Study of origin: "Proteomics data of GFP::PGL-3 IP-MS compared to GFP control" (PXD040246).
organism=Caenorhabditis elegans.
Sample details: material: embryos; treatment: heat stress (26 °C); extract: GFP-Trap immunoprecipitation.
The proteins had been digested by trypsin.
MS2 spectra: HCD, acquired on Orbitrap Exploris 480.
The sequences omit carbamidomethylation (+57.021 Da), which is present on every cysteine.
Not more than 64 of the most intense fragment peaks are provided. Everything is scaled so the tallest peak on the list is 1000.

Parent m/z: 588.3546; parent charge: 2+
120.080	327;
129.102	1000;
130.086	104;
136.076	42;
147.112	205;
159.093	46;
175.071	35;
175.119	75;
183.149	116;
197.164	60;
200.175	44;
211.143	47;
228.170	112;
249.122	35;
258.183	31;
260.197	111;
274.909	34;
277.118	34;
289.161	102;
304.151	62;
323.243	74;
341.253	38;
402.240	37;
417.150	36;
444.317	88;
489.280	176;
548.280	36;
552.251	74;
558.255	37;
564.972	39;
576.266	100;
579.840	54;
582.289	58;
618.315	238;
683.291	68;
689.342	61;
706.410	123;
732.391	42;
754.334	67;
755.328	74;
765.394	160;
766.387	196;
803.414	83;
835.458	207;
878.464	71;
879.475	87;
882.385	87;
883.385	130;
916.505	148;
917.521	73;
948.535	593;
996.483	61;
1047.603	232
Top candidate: KVIEFDALLK [99%]
Modified residues: none
Chemical formula: C56H94N12O15
Calculated monoisotopic mass: 1174.6962 Da
Mass error: -1.3 ppm
Intensity explained: 58%
Bond coverage: 7 of 9
Taxon: Caenorhabditis elegans
Order not shown by the fragments: F5-D6, A7-L8
Ions assigned:
120.080	327 Imm-F;
129.102	1000 y1-18;
130.086	104 y1-17;
136.076	42 none;
147.112	205 y1;
159.093	46 none;
175.071	35 none;
175.119	75 none;
183.149	116 none;
197.164	60 none;
200.175	44 a2;
211.143	47 b2-17;
228.170	112 b2;
249.122	35 int(EF-28);
258.183	31 none;
260.197	111 y2;
274.909	34 none;
277.118	34 int(EF);
289.161	102 none;
304.151	62 none;
323.243	74 b3-18;
341.253	38 b3;
402.240	37 none;
417.150	36 none;
444.317	88 y4;
489.280	176 none;
548.280	36 none;
552.251	74 none;
558.255	37 none;
564.972	39 none;
576.266	100 none;
579.840	54 parent-17^2+;
582.289	58 none;
618.315	238 none;
683.291	68 none;
689.342	61 none;
706.410	123 y6;
732.391	42 b6;
754.334	67 none;
755.328	74 none;
765.394	160 none;
766.387	196 none;
803.414	83 none;
835.458	207 y7;
878.464	71 none;
879.475	87 none;
882.385	87 none;
883.385	130 none;
916.505	148 b8;
917.521	73 none;
948.535	593 y8;
996.483	61 none;
1047.603	232 y9